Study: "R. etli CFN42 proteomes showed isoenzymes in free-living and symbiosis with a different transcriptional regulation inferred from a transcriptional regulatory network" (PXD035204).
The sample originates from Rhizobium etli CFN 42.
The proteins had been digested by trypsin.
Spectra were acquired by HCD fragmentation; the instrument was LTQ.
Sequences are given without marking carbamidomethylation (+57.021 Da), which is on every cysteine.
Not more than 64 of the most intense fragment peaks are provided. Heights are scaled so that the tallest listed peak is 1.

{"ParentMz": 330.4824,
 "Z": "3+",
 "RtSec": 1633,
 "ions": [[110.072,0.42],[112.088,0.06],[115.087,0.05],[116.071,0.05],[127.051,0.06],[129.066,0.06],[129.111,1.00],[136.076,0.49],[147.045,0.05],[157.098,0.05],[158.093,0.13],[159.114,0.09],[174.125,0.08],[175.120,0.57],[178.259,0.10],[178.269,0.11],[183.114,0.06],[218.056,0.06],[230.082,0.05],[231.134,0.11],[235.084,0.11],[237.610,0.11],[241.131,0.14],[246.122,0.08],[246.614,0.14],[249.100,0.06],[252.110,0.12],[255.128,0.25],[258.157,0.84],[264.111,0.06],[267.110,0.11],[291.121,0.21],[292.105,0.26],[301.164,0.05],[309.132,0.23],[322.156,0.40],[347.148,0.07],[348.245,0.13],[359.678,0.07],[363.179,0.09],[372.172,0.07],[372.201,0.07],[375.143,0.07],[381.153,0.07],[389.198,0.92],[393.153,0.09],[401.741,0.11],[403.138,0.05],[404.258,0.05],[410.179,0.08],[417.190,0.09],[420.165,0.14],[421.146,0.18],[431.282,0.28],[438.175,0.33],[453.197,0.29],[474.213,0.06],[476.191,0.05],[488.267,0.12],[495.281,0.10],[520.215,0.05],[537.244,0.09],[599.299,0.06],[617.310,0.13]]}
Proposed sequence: GNHEVMM(ox)R
Posterior probability: 90%
Runners-up: GNHEVM(ox)MR, probability 5%
Calculated mass: 988.4219 Da | Error: +3.5 ppm | Explained intensity: 51% | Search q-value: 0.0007 | From protein: Aconitate hydratase (acnA, Q2K397) | Location: 714-721 | Residues whose order the peaks leave open: G1-H3
Ions assigned (first sequence):
mz,ion
389.198,y_3-CH4SO
258.157,y_2-CH4SO
175.120,y_1
110.072,imm. H
322.156,y_2
438.175,b_4
453.197,y_3
292.105,b_3-NH3
309.132,b_3
291.121,b_3-H2O
421.146,b_4-NH3
420.165,b_4-H2O
158.093,y_1-NH3
617.310,y_5-CH4SO
488.267,y_4-CH4SO
537.244,b_5
410.179,a_4
381.153,NHE internal
112.088,imm. R-NH3
520.215,b_5-NH3